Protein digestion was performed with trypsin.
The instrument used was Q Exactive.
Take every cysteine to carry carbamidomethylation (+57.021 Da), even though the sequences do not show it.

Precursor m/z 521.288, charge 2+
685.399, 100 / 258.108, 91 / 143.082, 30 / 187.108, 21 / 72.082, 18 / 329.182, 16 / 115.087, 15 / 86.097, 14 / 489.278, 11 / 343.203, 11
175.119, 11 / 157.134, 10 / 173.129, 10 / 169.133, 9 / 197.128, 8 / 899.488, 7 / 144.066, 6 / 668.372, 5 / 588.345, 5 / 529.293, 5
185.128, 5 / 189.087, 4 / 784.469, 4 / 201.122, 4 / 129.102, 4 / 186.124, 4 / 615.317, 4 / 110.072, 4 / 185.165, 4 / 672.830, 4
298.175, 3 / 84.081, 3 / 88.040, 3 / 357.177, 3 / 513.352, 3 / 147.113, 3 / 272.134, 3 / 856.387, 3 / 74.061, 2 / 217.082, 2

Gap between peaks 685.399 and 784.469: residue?
They sit 99.070 apart, and that matches valine (V) (residue mass 99.068).

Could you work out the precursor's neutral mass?
Neutral mass: 1040.561 Da; formula: (m/z − 1.00728) × 2.

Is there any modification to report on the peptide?
Negative.

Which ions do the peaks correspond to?
175.119: y1
489.278: y4
588.345: y5
685.399: y6
343.203: y6++
784.469: y7
899.488: y8
143.082: b2
258.108: b3
357.177: b4
272.134: y2-NH3
668.372: y6-NH3
115.087: a2
329.182: a4
169.133: int VP-CO
173.129: int VT-CO
197.128: int VP
201.122: int VT
298.175: int PVT
72.082: imm(V)
74.061: imm(T)
88.040: imm(D)

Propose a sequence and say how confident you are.
1. AADVPVTVNR (prob. 0.99)